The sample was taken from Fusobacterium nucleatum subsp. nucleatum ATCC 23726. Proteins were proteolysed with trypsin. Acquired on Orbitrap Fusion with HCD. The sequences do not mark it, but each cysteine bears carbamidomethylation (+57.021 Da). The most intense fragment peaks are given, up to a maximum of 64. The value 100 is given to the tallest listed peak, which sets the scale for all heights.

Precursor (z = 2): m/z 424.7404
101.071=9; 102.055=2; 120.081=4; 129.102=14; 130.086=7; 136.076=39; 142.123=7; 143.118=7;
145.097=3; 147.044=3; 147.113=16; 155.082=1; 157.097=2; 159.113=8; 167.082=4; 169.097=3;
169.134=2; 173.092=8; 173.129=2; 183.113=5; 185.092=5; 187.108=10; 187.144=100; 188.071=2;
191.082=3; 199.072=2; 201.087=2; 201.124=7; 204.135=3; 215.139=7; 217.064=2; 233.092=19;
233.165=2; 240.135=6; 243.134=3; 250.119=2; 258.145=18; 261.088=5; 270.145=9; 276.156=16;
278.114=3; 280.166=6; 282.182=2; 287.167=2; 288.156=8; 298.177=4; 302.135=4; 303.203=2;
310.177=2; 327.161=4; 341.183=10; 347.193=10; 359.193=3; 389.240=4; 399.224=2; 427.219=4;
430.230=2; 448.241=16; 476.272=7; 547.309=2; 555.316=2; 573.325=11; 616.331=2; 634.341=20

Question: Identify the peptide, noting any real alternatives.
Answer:
  TISVTAEK (0.99)

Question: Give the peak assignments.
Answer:
mz,ion
147.113,y1
276.156,y2
347.193,y3
448.241,y4
547.309,y5
634.341,y6
215.139,b2
573.325,b6
129.102,y1-H2O
130.086,y1-NH3
258.145,y2-H2O
430.230,y4-H2O
616.331,y6-H2O
555.316,b6-H2O
187.144,a2
145.097,internal-TA-CO
155.082,internal-TA-H2O
159.113,internal-SV-CO
169.097,internal-SV-H2O
173.092,internal-TA
173.129,internal-IS-CO
183.113,internal-IS-H2O
187.108,internal-SV
201.087,internal-AE
201.124,internal-IS
270.145,internal-SVT-H2O
288.156,internal-SVT
302.135,internal-TAE
359.193,internal-SVTA
102.055,Imm-E

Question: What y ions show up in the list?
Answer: y1, y2, y3, y4, y5 and y6.

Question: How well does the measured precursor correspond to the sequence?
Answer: Theoretical m/z 424.7398; mass error +1.4 ppm.